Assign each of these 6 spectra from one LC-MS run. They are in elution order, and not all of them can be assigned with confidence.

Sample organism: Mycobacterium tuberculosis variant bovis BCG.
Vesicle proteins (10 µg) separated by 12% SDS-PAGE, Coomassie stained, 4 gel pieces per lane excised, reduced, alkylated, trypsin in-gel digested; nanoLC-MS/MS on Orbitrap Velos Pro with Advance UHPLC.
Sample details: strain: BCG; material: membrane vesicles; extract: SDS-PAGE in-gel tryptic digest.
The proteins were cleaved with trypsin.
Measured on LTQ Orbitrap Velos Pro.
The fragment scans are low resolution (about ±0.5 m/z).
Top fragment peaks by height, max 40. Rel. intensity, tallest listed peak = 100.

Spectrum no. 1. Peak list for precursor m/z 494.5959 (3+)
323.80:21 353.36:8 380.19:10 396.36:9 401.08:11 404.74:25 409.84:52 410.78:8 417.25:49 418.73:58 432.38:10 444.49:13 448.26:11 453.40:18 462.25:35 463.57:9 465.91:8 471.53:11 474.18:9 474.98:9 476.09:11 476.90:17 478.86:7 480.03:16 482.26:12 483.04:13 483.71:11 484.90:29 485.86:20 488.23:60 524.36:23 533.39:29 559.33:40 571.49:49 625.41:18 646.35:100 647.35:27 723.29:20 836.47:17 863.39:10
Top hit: TLH[Carbamidomethyl]DQALSAAAQAK
Chance of being right: 20%
Alternatives: [Carbamidomethyl]-TLHDQALSAAAQAK (15%)
Fragment ions, assuming the first: 417.25 y4+, 488.23 y5+, 559.33 y6+, 646.35 y7+, 323.80 y7++, 380.19 y8++, 480.03 y10++, 723.29 b6+, 836.47 b7+, 418.73 b7++, 462.25 b8++, 533.39 b10++, 409.84 b7-H2O++, 453.40 b8-H2O++, 524.36 b10-H2O++ or b4+, 647.35 y7+ isotope

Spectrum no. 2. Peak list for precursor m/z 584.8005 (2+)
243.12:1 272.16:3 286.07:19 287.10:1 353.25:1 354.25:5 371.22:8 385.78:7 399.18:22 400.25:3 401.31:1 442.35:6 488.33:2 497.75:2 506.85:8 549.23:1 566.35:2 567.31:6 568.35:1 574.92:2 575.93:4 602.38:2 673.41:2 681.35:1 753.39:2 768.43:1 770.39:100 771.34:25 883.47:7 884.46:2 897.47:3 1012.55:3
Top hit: GVEIPANSEPR
Chance of being right: 99%
Alternatives: none in contention
Monoisotopic mass: 1167.5884 Da
Precursor mass error: -1.7 ppm
Order taken from the database: G1-V2, P5-A6, P10-R11
Fragment ions: 272.16 y2+, 770.39 y7+, 385.78 y7++, 883.47 y8+, 442.35 y8++, 1012.55 y9+, 506.85 y9++, 286.07 b3+, 399.18 b4+, 567.31 b6+, 681.35 b7+, 768.43 b8+, 897.47 b9+, 371.22 a4+, 575.93 p-H2O++, 400.25 b4+ isotope, 568.35 b6+ isotope, 771.34 y7+ isotope, 884.46 y8+ isotope

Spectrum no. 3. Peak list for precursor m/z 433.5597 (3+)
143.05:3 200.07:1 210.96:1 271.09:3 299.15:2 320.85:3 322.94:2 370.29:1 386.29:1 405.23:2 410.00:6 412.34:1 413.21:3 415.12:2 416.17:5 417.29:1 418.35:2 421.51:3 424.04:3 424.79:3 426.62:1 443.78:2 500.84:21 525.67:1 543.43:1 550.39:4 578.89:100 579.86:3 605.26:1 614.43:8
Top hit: AAGVNFADH[Carbamidomethyl]LAR
Chance of being right: 50%
Alternatives: AAGVNFAD[Carbamidomethyl]HLAR (5%)
Fragment ions, assuming the first: 443.78 y7++, 500.84 y8++, 550.39 y9++, 578.89 y10++, 143.05 b2+, 299.15 b4+, 413.21 b5+

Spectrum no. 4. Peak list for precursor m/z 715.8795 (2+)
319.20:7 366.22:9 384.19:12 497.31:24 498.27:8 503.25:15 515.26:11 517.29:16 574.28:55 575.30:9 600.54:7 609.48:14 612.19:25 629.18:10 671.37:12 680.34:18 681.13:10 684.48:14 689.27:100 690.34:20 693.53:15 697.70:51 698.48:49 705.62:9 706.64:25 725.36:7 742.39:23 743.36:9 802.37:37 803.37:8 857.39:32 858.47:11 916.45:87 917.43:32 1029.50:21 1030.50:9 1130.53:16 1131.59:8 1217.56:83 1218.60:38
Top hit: [Carbamidomethyl]-GVSTLNLDGPTTAK
Chance of being right: 45%
Alternatives: none in contention
Fragment ions: 319.20 y3+, 517.29 y5+, 574.28 y6+, 689.27 y7+, 802.37 y8+, 916.45 y9+, 1029.50 y10+, 1130.53 y11+, 1217.56 y12+, 609.48 y12++, 515.26 b5+, 629.18 b6+, 742.39 b7+, 857.39 b8+, 671.37 y7-H2O+, 600.54 y12-H2O++, 384.19 b4-H2O+, 497.31 b5-H2O+, 612.19 b6-NH3+, 725.36 b7-NH3+, 706.64 p-H2O++, 498.27 b5-H2O+ isotope, 575.30 y6+ isotope, 690.34 y7+ isotope, 743.36 b7+ isotope, 803.37 y8+ isotope, 858.47 b8+ isotope, 917.43 y9+ isotope, 1030.50 y10+ isotope, 1131.59 y11+ isotope, 1218.60 y12+ isotope

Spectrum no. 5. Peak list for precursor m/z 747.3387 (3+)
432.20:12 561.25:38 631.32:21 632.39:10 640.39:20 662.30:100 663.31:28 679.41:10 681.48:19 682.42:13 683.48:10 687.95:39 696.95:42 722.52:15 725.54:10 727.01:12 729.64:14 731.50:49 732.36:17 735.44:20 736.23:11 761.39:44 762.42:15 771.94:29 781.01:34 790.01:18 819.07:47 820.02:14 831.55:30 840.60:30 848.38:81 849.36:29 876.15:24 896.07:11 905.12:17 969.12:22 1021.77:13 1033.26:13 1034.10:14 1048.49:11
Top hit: YVH[Carbamidomethyl]DM[Oxidation]ASWESLSVTEQER
Chance of being right: 40%
Alternatives: [Carbamidomethyl]-YVHDM[Oxidation]ASWESLSVTEQER (20%); YVHD[Carbamidomethyl]M[Oxidation]ASWESLSVTEQER (5%)
Fragment ions, assuming the first: 432.20 y3+, 561.25 y4+, 662.30 y5+, 761.39 y6+, 848.38 y7+, 1048.49 y9+, 640.39 b10++, 696.95 b11++, 790.01 b13++, 840.60 b14++, 905.12 b15++, 969.12 b16++, 631.32 b10-H2O++, 687.95 b11-H2O++, 731.50 b12-H2O++, 781.01 b13-H2O++, 831.55 b14-H2O++, 896.07 b15-H2O++, 663.31 y5+ isotope, 762.42 y6+ isotope

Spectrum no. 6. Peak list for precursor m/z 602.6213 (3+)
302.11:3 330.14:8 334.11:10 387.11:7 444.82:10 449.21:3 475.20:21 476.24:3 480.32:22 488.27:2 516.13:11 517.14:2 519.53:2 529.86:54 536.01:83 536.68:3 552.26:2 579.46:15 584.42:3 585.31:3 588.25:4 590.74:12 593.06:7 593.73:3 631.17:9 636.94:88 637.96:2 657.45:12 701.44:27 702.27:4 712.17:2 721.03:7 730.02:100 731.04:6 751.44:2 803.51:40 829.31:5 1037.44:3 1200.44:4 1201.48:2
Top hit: EAFGEDVVAHYLN[Deamidated]NAR
Chance of being right: 55%
Alternatives: EAFGEDVVAHYLNN[Deamidated]AR (45%)
Fragment ions, assuming the first: 475.20 y4+, 588.25 y5+, 751.44 y6+, 444.82 y7++, 480.32 y8++, 529.86 y9++, 579.46 y10++, 636.94 y11++, 701.44 y12++, 730.02 y13++, 803.51 y14++, 536.01 y14+++, 721.03 y13-H2O++, 330.14 b3-H2O+, 387.11 b4-H2O+, 516.13 b5-H2O+, 631.17 b6-H2O+, 829.31 b8-H2O+, 1037.44 b10-H2O+, 1200.44 b11-H2O+, 657.45 b12-H2O++, 476.24 y4+ isotope, 517.14 b5-H2O+ isotope, 1201.48 b11-H2O+ isotope